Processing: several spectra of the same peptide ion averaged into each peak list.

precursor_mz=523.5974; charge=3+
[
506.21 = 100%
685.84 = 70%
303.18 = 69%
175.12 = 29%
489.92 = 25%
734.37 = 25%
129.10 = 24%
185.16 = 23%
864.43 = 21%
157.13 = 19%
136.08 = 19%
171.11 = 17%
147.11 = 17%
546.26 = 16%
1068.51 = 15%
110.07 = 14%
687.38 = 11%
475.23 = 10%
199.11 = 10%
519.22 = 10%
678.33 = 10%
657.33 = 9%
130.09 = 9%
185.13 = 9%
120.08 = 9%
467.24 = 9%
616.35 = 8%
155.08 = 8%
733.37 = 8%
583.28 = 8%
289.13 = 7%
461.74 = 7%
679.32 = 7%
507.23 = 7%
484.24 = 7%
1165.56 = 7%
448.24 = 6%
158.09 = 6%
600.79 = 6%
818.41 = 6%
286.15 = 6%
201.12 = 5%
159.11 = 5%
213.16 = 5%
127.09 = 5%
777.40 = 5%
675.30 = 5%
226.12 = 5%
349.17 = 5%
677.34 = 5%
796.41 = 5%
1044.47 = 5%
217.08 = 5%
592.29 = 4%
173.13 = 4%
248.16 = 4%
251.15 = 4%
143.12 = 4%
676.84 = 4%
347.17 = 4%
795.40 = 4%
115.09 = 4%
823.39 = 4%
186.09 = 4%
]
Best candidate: TPGIRPQGSEAGDQR
Conf.: near certain
Modifications: none
Calculated monoisotopic mass: 1567.7703 Da
Matched intensity: 39%
Bond coverage: 10 of 14
Species: Escherichia coli
Fragment annotation: {"y1-NH3": 158.09, "a2": 171.11, "y1": 175.12, "b2": 199.11, "y2-NH3": 286.15, "y2": 303.18, "y4": 475.23, "y14+++": 489.92, "y5": 546.26, "y11++": 600.79, "y12++": 657.33, "y6": 675.30, "y13-H2O++": 676.84, "y13-H2O++ 13C": 677.34, "y13++": 685.84, "y14++": 734.37, "y10": 1044.47}

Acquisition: Sampled organism(s): Escherichia coli. Fragment ions were generated by HCD.